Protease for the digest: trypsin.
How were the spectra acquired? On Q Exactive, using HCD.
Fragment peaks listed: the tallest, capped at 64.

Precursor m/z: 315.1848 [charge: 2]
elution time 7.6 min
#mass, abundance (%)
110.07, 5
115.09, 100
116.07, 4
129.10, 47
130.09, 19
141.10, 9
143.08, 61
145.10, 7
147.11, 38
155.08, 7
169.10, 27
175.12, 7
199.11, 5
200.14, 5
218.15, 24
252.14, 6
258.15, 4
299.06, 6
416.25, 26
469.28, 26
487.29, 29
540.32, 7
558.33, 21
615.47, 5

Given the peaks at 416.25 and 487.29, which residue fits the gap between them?
The match is alanine (A): gap 71.04, residue mass 71.04.

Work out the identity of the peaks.
147.11 y1+ +K
218.15 y2+ +A
416.25 y4+ +TP
487.29 y5+ +A
558.33 y6+ +A
143.08 b2+ +AA
129.10 y1-H2O+
130.09 y1-NH3+
200.14 y2-H2O+
469.28 y5-H2O+
540.32 y6-H2O+
115.09 a2+
141.10 int. PA-CO
169.10 int. PA
199.11 int. TP

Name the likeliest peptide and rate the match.
AAATPAK
Reliability: 98%